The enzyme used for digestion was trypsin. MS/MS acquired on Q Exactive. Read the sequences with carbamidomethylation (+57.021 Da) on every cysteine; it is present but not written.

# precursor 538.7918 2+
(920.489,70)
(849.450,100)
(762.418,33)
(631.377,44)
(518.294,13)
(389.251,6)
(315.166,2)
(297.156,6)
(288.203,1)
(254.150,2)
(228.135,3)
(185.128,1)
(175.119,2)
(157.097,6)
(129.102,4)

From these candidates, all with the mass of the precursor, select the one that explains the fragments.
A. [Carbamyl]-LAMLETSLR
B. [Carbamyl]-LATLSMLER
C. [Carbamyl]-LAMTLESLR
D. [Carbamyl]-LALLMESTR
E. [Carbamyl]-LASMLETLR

The answer is E. Matched b and y ion counts: 6 for A, 5 for B, 6 for C, 5 for D and 11 for E.

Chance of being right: 85%
Fragment matches: [(129.10, "a1"), (157.10, "b1"), (175.12, "y1"), (228.14, "b2"), (288.20, "y2"), (297.16, "b3-H2O"), (315.17, "b3"), (389.25, "y3"), (518.29, "y4"), (631.38, "y5"), (762.42, "y6"), (849.45, "y7"), (920.49, "y8")]